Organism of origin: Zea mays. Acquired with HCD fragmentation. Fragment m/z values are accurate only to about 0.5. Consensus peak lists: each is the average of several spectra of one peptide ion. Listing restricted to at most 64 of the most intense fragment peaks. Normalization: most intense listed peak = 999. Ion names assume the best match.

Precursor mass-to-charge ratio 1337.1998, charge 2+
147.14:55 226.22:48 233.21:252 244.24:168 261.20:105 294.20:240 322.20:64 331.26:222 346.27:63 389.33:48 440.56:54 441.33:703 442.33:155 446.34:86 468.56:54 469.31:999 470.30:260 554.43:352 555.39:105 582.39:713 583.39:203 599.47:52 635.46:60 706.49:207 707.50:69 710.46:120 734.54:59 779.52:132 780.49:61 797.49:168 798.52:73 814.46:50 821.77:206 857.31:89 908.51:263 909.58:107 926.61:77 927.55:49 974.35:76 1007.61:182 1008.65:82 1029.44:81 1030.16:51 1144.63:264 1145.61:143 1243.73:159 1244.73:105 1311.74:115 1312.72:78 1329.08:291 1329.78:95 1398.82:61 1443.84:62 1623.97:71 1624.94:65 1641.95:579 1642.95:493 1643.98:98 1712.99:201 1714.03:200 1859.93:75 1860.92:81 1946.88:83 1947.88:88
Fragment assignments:
- 147.14: y1
- 244.24: y2
- 331.26: y3
- 446.34: y4
- 706.49: y6
- 908.51: y8
- 1007.61: y9
- 1144.63: y10
- 1243.73: y11
- 1443.84: y13
- 1641.95: y15
- 821.77: y15(2+)
- 1712.99: y16
- 857.31: y16(2+)
- 1859.93: y17
- 1946.88: y18
- 974.35: y18(2+)
- 599.47: b5
- 814.46: b7
- 1623.97: y15-18
- 322.20: b3-17
- 469.31: b4-17
- 582.39: b5-17
- 710.46: b6-17
- 797.49: b7-17
- 470.30: b4-17 13C
- 583.39: b5-17 13C
- 707.50: y6 13C
- 798.52: b7-17 13C
- 909.58: y8 13C
- 1008.65: y9 13C
- 1145.61: y10 13C
- 1244.73: y11 13C
- 1642.95: y15 13C
- 1714.03: y16 13C
- 1860.92: y17 13C
- 1947.88: y18 13C
Potential peptides:
1. QPLFIQSFAPTSIVHVSDFIDSPK (near certain, 99%)
Monoisotopic mass: 2672.3850 Da
Bond coverage: 15 of 23
Residues the ladder does not order: Q1-I5, P10-T11, S12-I13, S17-D18, F19-I20